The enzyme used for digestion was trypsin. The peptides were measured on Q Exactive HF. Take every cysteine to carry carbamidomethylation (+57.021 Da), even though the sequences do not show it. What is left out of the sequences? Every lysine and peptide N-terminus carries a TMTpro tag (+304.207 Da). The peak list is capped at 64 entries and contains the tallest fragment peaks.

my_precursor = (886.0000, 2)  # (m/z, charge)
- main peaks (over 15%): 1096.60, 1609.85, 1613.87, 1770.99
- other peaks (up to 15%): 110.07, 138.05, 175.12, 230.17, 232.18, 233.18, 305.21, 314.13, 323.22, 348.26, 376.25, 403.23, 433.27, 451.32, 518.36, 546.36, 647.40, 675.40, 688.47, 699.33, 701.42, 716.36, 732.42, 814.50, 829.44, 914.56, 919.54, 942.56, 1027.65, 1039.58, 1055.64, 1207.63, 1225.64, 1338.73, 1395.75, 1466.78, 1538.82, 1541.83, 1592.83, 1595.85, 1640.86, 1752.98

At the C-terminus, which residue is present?
It is arginine (R).

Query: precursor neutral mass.
1769.985 Da, i.e. (m/z − 1.00728) × 2.

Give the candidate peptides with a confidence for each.
AGIEGPLLPSEVER
Match confidence: very strong, 99%

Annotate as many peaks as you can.
1770.99 precursor | 1096.60 y10 | 1395.75 y13 | 716.36 y6 | 1055.64 b8 | 1225.64 y11 | 675.40 b4 | 942.56 b7 | 376.25 b1 | 175.12 y1 | 732.42 b5 | 1039.58 y9 | 546.36 b3 | 433.27 b2 | 305.21 whole tag | 699.33 y6-NH3 | 348.26 a1 | 518.36 a3 | 403.23 y3 | 1338.73 y12 | 829.44 y7 | 914.56 a7 | 1027.65 a8 | 1207.63 y11-H2O | 314.13 int(PSE) | 647.40 a4

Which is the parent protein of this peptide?
Protein SON (Son, F1MAQ7), residues 1770 to 1783.

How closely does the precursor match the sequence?
The m/z should be 885.9997 in theory, so the error is +0.4 ppm.

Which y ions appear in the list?
y1, y3, y6, y7, y9, y10, y11, y12 and y13.

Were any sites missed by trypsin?
None were missed.